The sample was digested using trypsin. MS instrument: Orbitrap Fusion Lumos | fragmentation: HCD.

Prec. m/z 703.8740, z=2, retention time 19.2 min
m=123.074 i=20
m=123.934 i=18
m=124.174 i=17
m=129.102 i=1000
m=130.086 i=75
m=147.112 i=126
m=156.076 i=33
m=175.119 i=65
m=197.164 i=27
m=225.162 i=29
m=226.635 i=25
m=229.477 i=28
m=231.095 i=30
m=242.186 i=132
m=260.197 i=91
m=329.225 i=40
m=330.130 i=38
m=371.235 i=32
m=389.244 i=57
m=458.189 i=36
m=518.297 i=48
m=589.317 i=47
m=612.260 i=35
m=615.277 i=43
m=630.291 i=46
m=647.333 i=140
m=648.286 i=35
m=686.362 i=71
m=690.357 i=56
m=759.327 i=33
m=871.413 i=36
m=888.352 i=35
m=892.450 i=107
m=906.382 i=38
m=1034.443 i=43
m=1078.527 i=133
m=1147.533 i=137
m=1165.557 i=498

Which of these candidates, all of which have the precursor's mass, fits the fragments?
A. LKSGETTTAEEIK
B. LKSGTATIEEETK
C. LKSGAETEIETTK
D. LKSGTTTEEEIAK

Candidate A, LKSGETTTAEEIK. Tally of matched b and y ions: 12 for A, 6 for B, 6 for C and 7 for D.

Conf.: confident
What each peak is:
  129.102 y1-H2O
  1165.557 y11
  647.333 y12^2+
  1147.533 b11
  1078.527 y10
  242.186 b2
  147.112 y1
  892.450 y8
  260.197 y2
  130.086 y1-NH3
  389.244 y3
  690.357 y6
  589.317 y5
  329.225 b3
  330.130 int AEE
  371.235 y3-H2O
  231.095 int ET
  225.162 b2-NH3